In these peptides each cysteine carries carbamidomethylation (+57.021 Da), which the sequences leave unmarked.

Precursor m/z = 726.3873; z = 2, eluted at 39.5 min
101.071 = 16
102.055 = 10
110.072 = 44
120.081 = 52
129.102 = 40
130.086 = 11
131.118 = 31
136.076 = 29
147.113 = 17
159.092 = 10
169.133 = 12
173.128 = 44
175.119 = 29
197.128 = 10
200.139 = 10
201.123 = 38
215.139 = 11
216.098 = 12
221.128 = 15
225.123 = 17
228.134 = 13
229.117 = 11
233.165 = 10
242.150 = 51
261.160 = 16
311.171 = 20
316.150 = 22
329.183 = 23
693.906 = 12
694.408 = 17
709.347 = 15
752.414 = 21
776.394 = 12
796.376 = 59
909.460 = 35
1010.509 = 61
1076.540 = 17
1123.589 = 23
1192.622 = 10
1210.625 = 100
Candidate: IQSLTISCFLNR - very strong
Chemical formula: C63H106N18O19S; Mass error: -0.1 ppm; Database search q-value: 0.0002
Ion assignments: [(175.119, "y1"), (709.347, "y5"), (796.376, "y6"), (909.460, "y7"), (1010.509, "y8"), (1123.589, "y9"), (1210.625, "y10"), (242.150, "b2"), (329.183, "b3"), (1192.622, "y10-18"), (225.123, "b2-17"), (311.171, "b3-18"), (173.128, "int SL-28"), (197.128, "int LT-18"), (200.139, "int LN-28"), (201.123, "int SL"), (215.139, "int LT"), (216.098, "int QS"), (228.134, "int LN"), (233.165, "int FL-28"), (261.160, "int FL"), (101.071, "Q immonium"), (120.081, "F immonium")]

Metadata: This sample is of Pocillopora acuta origin. Conditions of this sample: material: whole larvae (pool of 10); time: stage 4 settler. The proteins underwent trypsin digestion. For these measurements the instrument was Q Exactive HF and fragmentation was done by HCD.